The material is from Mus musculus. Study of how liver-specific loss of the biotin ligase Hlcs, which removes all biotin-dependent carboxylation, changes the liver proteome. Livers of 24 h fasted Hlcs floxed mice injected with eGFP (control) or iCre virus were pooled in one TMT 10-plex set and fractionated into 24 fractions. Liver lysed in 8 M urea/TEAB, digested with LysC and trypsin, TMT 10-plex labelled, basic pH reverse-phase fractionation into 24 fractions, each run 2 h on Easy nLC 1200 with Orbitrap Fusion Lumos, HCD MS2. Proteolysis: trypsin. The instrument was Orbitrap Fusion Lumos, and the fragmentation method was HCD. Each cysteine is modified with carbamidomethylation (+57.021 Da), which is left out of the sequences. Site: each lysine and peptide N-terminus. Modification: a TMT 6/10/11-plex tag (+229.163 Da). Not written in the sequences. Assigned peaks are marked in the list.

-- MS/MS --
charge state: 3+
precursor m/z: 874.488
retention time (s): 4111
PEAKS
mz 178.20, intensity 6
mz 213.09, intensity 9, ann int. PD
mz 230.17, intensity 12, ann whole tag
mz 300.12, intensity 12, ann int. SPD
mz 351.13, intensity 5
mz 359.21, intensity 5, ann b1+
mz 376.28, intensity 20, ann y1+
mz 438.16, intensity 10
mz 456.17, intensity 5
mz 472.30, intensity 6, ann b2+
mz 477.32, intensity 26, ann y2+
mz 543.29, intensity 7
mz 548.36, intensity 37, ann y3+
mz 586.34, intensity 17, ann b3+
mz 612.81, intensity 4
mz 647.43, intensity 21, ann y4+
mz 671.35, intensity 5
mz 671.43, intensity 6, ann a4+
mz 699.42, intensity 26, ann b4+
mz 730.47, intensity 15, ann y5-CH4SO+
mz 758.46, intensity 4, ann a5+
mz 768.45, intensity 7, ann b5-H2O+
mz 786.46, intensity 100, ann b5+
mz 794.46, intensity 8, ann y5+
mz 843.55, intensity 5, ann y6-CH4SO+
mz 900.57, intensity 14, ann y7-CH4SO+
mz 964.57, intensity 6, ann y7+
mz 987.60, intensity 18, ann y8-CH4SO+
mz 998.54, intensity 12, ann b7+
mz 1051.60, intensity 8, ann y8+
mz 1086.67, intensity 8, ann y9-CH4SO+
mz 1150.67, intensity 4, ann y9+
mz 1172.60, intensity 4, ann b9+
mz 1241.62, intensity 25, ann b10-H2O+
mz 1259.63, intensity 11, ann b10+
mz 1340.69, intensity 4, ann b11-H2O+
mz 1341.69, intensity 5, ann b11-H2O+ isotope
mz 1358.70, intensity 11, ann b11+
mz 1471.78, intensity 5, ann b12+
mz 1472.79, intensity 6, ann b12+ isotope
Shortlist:
1. EINLSPDSSSVIVSGLM[Oxidation]VATK (confident)
Elemental formula: C108[13C]8H199N25[15N]2O38S | Explained intensity: 92% | Bonds covered: 17 of 20 | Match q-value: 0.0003 | Measured neutral mass: 2620.442 Da | Order not fixed by the main ion series: P6-D7, G15-L16